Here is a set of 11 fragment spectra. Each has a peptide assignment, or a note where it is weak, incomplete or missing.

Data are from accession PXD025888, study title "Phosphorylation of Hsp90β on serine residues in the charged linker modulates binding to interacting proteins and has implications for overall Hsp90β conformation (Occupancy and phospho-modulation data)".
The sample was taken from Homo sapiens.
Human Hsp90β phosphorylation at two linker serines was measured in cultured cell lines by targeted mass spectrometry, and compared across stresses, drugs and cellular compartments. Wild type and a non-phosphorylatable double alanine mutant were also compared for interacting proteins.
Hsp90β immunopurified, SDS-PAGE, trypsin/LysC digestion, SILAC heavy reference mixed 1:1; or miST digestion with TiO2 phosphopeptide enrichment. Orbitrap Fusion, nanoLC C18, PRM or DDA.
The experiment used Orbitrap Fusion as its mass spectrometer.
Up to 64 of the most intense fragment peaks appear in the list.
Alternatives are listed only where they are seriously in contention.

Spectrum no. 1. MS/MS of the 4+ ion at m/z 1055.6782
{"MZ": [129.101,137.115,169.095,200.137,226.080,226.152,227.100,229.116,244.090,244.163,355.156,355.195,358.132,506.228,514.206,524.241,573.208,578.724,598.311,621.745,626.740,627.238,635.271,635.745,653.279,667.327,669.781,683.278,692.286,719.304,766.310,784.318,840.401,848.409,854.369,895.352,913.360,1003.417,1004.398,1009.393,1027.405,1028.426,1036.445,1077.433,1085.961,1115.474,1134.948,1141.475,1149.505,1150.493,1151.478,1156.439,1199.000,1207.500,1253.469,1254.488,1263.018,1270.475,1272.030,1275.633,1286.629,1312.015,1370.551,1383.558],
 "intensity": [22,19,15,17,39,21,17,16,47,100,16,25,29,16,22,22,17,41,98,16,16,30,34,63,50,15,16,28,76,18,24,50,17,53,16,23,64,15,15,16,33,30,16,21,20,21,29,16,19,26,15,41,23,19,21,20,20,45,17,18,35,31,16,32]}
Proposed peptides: not identified

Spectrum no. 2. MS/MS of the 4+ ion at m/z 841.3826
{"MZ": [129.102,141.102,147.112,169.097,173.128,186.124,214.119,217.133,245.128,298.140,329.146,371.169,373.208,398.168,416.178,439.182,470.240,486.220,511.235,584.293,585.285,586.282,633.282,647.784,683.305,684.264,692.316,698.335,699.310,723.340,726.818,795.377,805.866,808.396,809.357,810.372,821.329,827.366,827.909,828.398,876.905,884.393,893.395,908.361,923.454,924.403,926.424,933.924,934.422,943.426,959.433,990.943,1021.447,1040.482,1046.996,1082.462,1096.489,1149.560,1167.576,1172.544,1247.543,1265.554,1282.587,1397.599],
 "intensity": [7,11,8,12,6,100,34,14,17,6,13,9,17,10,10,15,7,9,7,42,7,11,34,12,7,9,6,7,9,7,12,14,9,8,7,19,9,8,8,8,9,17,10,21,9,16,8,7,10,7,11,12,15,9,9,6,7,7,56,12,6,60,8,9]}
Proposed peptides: unidentified

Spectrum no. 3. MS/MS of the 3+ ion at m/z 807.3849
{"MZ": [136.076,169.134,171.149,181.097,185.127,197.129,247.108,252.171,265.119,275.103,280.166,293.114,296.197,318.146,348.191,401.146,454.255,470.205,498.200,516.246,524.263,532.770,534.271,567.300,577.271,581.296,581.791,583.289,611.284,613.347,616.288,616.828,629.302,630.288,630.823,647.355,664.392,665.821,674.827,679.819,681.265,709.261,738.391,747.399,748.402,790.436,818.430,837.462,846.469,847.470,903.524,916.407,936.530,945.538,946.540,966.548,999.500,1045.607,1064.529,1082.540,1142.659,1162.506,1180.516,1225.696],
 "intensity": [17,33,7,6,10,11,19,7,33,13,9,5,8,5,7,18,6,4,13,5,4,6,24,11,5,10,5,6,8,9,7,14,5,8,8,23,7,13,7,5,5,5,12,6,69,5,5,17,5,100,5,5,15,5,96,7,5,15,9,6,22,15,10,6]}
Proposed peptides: {"EYGS(ph)PLK(+8)AYT(ph)PVVVTLWYR(+10)": "almost certain, 99%"}
Marked peaks: immonium Y 136.076, internal PV-CO 169.134, y1 185.127, internal PV 197.129, a2 265.119, b2-H2O 275.103, b2 293.114, internal PVV 296.197, y2 348.191, y3 534.271, y10-H3PO4^2 613.347, y4 647.355, b6-H2O 709.261, y5 748.402, y6 847.470, y15-H3PO4^2 903.524, b8-H2O 916.407, y7 946.540, b9-H3PO4 999.500, y8 1045.607, y17^2 1064.529, y9 1142.659, b10-H3PO4 1180.516, y10-H3PO4 1225.696

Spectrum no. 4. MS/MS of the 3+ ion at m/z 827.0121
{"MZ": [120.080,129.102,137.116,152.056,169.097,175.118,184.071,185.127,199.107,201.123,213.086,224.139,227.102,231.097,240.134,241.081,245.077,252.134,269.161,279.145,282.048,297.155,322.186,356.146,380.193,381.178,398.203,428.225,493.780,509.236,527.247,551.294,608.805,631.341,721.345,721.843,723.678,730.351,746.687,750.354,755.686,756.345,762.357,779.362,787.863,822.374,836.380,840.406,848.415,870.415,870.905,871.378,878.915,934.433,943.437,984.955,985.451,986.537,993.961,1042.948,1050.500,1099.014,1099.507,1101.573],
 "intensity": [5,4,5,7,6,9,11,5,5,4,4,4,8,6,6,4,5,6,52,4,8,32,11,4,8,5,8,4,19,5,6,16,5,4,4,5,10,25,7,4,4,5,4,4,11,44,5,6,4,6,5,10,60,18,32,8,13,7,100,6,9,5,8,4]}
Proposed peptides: {"NS(ph)ITEIS(ph)DNEDDLLEYHRR": "almost certain, 99%"}
Marked peaks: y1 175.118, b2-H3PO4 184.071, internal TE-H2O 213.086, internal TE 231.097, internal ED 245.077, b2 282.048, b3-H3PO4 297.155, b4-H3PO4 398.203, y7^2 493.780, b5-H3PO4 527.247, y8^2 551.294, y9^2 608.805, y4 631.341, y11-H2O^2 721.345, y11-NH3^2 721.843, y11^2 730.351, y12^2 787.863, y13-H3PO4^2 822.374, y14-H3PO4^2 878.915, y15-H3PO4^2 943.437, y16-H3PO4^2 993.961, y16^2 1042.948, y17-H3PO4^2 1050.500, y8 1101.573

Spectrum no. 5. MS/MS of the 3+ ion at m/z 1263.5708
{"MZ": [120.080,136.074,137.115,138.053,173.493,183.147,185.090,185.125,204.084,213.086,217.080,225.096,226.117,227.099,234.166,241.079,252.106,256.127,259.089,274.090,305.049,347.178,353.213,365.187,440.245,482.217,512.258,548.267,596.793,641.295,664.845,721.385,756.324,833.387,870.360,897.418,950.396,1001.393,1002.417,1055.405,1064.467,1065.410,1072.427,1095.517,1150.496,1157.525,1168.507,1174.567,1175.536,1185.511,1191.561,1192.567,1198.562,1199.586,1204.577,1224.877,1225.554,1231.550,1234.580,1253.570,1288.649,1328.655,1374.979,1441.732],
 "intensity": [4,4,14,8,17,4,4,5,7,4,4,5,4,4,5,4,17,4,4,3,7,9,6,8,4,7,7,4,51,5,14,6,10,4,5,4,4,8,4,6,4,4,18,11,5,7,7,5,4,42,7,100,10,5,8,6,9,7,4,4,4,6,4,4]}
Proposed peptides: {"HNLFEDNMALPSES(ph)VSS(ph)LTDLK(+8)PPTGSNQASPAR(+10)": "less likely, 15%", "HNLFEDNMALPS(ph)ESVSS(ph)LTDLK(+8)PPTGSNQASPAR(+10)": "less likely, 15%", "HNLFEDNMALPSES(ph)VS(ph)SLTDLK(+8)PPTGSNQASPAR(+10)": "less likely, 15%", "HNLFEDNMALPS(ph)ESVS(ph)SLTDLK(+8)PPTGSNQASPAR(+10)": "less likely, 15%", "none of these": "about even, 40%"}
The doubt is over which residue is modified.
Marked peaks for the leading candidate: immonium F 120.080, internal PS 185.090, y1 185.125, internal SE 217.080, internal K(+8)P 234.166, b2 252.106, internal PTG 256.127, b3-H2O 347.178, y3 353.213, b3 365.187, y4 440.245, b4 512.258, y11^2 548.267, y12^2 596.793, b5 641.295, y13^2 664.845, y14^2 721.385, b6 756.324, b7 870.360, y9 897.418, b8 1001.393, b9-NH3 1055.405, b9 1072.427, y11 1095.517, a10 1157.525, b10-NH3 1168.507, y12-H2O 1174.567, y12-NH3 1175.536, b10 1185.511, y12 1192.567, y24-H3PO4^2 1253.570, y13 1328.655, y14 1441.732

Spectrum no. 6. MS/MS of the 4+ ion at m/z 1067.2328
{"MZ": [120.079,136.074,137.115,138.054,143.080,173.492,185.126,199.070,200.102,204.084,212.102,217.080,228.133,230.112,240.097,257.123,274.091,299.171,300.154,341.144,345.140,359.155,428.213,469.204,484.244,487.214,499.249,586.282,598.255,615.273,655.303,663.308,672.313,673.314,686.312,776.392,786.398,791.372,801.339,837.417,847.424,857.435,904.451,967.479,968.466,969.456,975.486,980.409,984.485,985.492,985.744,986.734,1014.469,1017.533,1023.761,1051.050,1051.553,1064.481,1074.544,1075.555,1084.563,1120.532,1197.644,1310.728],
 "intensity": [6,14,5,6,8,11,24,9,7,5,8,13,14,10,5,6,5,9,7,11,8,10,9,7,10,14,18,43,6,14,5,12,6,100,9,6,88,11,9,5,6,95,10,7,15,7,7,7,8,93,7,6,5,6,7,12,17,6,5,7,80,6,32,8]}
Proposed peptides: {"AASEQQADTS(ph)GGDS(ph)PK(+8)DESK(+8)PPFSYAQLIVQAISSAQDR(+10)": "less likely, 30%", "AASEQQADTSGGDS(ph)PK(+8)DES(ph)K(+8)PPFSYAQLIVQAISSAQDR(+10)": "less likely, 30%", "AASEQQADT(ph)SGGDS(ph)PK(+8)DESK(+8)PPFSYAQLIVQAISSAQDR(+10)": "less likely, 10%", "AASEQQADTSGGDS(ph)PK(+8)DESK(+8)PPFS(ph)YAQLIVQAISSAQDR(+10)": "less likely, 10%", "none of these": "less likely, 20%"}
The doubt is over which residue is modified.
Marked peaks for the leading candidate: immonium F 120.079, immonium Y 136.074, b2 143.080, y1 185.126, internal SE-H2O 199.070, internal QA 200.102, b3-H2O 212.102, internal SE 217.080, internal VQ 228.133, b3 230.112, internal QQ 257.123, internal VQA 299.171, y2 300.154, b4-H2O 341.144, internal SEQ 345.140, b4 359.155, y3 428.213, b5-H2O 469.204, y9-H2O^2 484.244, b5 487.214, y4 499.249, y5 586.282, b6 615.273, y6-H2O 655.303, internal PPFSYA 663.308, y6 673.314, b7 686.312, y7 786.398, b8 801.339, y8 857.435, y9-H2O 967.479, y9-NH3 968.466, y9-NH3 isotope 969.456, y9 985.492, b28^3 1023.761, y19^2 1051.050, y19^2 isotope 1051.553, y10 1084.563, y11 1197.644, y12 1310.728

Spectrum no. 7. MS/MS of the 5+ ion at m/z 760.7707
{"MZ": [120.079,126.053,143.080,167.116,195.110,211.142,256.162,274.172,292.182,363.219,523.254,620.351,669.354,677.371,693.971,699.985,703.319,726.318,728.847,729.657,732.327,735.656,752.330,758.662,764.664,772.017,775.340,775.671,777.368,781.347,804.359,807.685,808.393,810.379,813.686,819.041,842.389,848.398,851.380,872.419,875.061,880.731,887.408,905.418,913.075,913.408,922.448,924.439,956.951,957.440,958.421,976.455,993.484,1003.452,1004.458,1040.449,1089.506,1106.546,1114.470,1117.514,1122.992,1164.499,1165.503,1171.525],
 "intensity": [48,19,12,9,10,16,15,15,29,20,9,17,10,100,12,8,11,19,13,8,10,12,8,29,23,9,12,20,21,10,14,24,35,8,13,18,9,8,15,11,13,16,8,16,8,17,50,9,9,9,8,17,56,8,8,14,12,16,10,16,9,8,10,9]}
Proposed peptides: not identified

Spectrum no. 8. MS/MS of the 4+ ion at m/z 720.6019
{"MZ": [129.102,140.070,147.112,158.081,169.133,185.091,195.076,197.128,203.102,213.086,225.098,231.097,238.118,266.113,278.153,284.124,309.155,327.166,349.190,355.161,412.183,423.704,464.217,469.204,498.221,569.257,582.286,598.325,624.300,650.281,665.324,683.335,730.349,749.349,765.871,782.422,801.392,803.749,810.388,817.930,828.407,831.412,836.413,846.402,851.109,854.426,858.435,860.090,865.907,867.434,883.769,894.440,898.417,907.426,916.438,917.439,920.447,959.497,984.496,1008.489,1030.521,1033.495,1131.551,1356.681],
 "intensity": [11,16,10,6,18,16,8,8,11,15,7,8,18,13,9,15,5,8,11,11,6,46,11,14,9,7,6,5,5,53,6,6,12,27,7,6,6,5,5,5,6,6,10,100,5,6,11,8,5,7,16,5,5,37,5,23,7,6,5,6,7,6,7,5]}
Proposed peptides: {"ETAAGGLTLKEERS(ph)PQTLAPVGEDAMK": "almost certain, 98%"}
Marked peaks: y1-H2O 129.102, y1 147.112, internal PV-CO 169.133, internal PV 197.128, a2 203.102, b2-H2O 213.086, b2 231.097, y2 278.153, b3-H2O 284.124, internal PQT-H2O 309.155, internal PQT 327.166, y3 349.190, b4-H2O 355.161, b5-H2O 412.183, y8^2 423.704, y4 464.217, b6-H2O 469.204, internal PVGED 498.221, internal PVGEDA 569.257, b7-H2O 582.286, y6 650.281, b8-H2O 683.335, y7 749.349, y23^3 836.413, y8 846.402, y24^3 860.090, b16-H2O^2 865.907, y25^3 883.769, b17-H2O^2 916.438, y9 917.439, y17-H3PO4^2 920.447, y18-H3PO4^2 984.496, b19-H2O^2 1008.489, y10 1030.521

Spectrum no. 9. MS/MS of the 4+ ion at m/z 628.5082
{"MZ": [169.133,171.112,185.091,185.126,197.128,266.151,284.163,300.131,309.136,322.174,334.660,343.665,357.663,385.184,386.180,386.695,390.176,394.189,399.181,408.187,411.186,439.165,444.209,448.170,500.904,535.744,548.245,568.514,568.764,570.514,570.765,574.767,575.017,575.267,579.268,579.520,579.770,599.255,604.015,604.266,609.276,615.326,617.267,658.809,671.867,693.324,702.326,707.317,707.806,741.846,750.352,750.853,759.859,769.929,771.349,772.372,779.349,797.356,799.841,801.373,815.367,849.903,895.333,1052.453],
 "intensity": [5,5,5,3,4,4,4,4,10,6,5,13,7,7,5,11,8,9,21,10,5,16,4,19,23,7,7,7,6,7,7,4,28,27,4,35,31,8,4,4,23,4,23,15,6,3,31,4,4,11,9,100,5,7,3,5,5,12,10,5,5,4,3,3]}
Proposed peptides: {"ER(+10)DHS(ph)PTPSVFNS(ph)DEER(+10)YR(+10)": "almost certain, 98%"}
Marked peaks: internal PS 185.091, y1 185.126, internal PSV-H2O 266.151, internal PSV 284.163, b5-H3PO4^2 309.136, y4^2 322.174, b6-H3PO4^2 357.663, y5^2 386.695, b7-H3PO4^2 408.187, b3 411.186, y6^2 444.209, b7-H2O^2 448.170, y8-H3PO4^2 535.744, b4 548.245, p-H3PO4^4 604.015, p-H3PO4^4 isotope 604.266, y9-H3PO4^2 609.276, b5-H3PO4 617.267, y10-H3PO4^2 658.809, y11-H3PO4^2 702.326, y10^2 707.806, y12-H3PO4^2 750.853, y12^2 799.841, y13-H3PO4^2 801.373, b7-H3PO4 815.367, y14-H3PO4^2 849.903, b7-H2O 895.333

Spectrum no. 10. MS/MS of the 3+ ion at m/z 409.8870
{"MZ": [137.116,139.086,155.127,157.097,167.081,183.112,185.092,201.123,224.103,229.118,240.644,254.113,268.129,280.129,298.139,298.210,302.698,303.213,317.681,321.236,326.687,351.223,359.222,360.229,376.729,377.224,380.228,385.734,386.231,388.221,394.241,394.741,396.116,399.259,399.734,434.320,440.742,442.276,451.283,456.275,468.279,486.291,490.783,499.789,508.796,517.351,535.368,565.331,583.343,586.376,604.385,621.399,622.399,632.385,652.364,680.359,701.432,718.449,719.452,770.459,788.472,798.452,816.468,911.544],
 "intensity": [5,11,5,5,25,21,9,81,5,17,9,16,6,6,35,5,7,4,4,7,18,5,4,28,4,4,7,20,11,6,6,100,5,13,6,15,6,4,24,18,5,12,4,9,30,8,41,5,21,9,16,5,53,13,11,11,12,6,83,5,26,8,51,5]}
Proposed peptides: {"IDIS(ph)PSTLR(+10)K(+8)": "almost certain, 99%"}
Marked peaks: y1-H2O 137.116, y1 155.127, internal PS-CO 157.097, internal PS-H2O 167.081, internal PS 185.092, a2 201.123, b2 229.118, y5-H2O^2 302.698, y2 321.236, y6-H2O^2 351.223, y6^2 360.229, p-H3PO4^3 377.224, y7-H3PO4^2 394.741, internal DIS(ph) 396.116, y3 434.320, y8-H3PO4^2 451.283, internal STLR(+10) 468.279, y9-H3PO4^2 508.796, y4-H2O 517.351, y4 535.368, internal PSTLR(+10) 565.331, y5-H2O 604.385, y5 622.399, y6 719.452, y7-H3PO4 788.472

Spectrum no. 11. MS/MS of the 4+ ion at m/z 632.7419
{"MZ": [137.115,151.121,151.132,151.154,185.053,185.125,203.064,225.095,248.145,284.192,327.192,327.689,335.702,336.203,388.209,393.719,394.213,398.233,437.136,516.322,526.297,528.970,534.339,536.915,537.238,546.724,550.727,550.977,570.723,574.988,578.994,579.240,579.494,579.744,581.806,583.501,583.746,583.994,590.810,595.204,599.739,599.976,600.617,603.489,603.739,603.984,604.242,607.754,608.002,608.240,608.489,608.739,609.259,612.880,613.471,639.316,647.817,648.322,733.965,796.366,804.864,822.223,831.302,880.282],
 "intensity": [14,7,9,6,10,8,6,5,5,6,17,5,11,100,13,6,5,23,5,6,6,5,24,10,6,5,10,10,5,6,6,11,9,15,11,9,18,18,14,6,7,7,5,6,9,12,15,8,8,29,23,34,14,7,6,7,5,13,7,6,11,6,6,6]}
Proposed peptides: {"DDS(ph)HSAEDS(ph)EDEK(+8)EDHK(+8)NVR(+10)": "about even, 55%", "DDSHS(ph)AEDS(ph)EDEK(+8)EDHK(+8)NVR(+10)": "about even, 45%"}
The doubt is over which residue is modified.
Marked peaks for the leading candidate: y1 185.125, a2 203.064, internal HS 225.095, y2 284.192, y5-NH3^2 327.689, y5^2 336.203, internal HK(+8)N 388.209, y6^2 393.719, y9^3 394.213, y3 398.233, b4-H3PO4 437.136, y8^2 526.297, y4 534.339, y9-H2O^2 581.806, y9^2 590.810, b6-H3PO4 595.204, y19^4 603.984, y19^4 isotope 604.242, p-H3PO4^4 608.240, p-H3PO4^4 isotope 608.489, p-H3PO4^4 2nd isotope 608.739, y10-H2O^2 639.316, y10^2 648.322, y13-H3PO4^2 804.864, b7 822.223, b15-H3PO4^2 880.282